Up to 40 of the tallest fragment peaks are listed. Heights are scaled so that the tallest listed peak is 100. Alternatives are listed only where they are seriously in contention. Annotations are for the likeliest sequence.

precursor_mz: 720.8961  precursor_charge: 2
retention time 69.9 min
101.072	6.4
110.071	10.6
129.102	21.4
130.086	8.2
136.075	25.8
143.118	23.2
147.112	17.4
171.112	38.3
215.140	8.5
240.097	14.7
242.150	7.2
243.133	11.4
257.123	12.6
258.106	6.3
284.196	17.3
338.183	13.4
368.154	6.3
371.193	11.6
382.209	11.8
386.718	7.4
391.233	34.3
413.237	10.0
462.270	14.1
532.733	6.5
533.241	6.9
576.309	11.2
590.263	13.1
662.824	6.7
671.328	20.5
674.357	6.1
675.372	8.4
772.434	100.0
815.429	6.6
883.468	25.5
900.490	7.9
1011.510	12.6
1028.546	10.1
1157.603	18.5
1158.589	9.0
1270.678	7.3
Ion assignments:
- Imm-Q, 101.072
- y1-H2O, 129.102
- y1-NH3, 130.086
- a2, 143.118
- y1, 147.112
- b2, 171.112
- internal IE-CO, 215.140
- internal EQ-H2O, 240.097
- internal IE, 243.133
- internal QQ, 257.123
- internal EQ, 258.106
- b3, 284.196
- internal IEQ, 371.193
- internal PVNA, 382.209
- y7²⁺, 386.718
- y3, 391.233
- b4, 413.237
- y4, 462.270
- y5, 576.309
- y6, 675.372
- y7, 772.434
- y8-NH3, 883.468
- y8, 900.490
- y9-NH3, 1011.510
- y9, 1028.546
- y10, 1157.603
- y11, 1270.678
Sequence: AVIEQQPVNAPFK 99%
Modified residues: none
Mass error: +0.3 ppm
Intensity explained: 77%
Cleavages seen: 10 of 12
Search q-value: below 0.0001
From protein: DNA-directed RNA polymerase subunit beta' (rpoC, A0ABM5M3F4)
Protein positions: 604-616

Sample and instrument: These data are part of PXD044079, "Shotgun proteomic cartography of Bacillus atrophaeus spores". The sample was obtained from Bacillus atrophaeus ATCC 9372. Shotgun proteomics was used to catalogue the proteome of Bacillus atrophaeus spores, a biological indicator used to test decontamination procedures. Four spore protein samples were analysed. Protease for the digest: trypsin. For these measurements the instrument was Q Exactive HF.